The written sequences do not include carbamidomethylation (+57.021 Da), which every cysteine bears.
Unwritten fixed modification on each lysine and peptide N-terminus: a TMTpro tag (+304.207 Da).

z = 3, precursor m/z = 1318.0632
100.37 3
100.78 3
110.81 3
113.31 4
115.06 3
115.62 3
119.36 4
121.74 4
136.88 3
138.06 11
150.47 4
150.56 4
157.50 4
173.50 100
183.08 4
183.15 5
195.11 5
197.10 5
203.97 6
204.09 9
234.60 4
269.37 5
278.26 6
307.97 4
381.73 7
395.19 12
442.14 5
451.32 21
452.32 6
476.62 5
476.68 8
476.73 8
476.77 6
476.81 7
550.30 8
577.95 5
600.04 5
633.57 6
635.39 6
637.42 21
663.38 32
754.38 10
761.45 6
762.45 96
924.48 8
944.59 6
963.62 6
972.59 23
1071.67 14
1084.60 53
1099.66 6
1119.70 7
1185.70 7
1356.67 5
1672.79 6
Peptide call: MNIVPIVNTNDAVVPPAEPNSDLQGVNVISVK
Assignment confidence: 90%
Mods: only the fixed ones; Chemical formula: C162[13C]14H293N41[15N]4O54S; Calculated mass: 3951.1636 Da; Precursor mass error: +1.0 ppm; Matched intensity: 50%; Backbone bonds with an ion: 11 of 31; Source protein: Delta-1-pyrroline-5-carboxylate synthase (Aldh18a1, Q9Z110); Neutral mass: 3951.168 Da; Order not fixed by the main ion series: M1-N2, P5-I6, T9-V14, P15-Q24, G25-V26, N27-I29, S30-V31
Matched peaks: {"PP internal": 195.11, "PPAE internal": 395.19, "y1": 451.32, "b2": 550.30, "a3": 635.39, "y3": 637.42, "b3": 663.38, "b4": 762.45, "a6": 944.59, "y6": 963.62, "b6": 972.59, "b7": 1071.67, "y18(2+)": 1084.60, "y8": 1119.70, "b8": 1185.70}

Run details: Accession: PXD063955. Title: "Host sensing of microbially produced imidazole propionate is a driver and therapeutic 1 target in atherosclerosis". The sample was prepared from Mus musculus. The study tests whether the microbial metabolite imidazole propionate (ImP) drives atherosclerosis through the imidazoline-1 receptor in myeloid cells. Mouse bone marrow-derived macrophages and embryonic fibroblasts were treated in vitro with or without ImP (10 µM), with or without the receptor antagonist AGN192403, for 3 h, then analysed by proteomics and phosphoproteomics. Cleaved with trypsin. The spectra come from Orbitrap Fusion, and fragmentation was by HCD.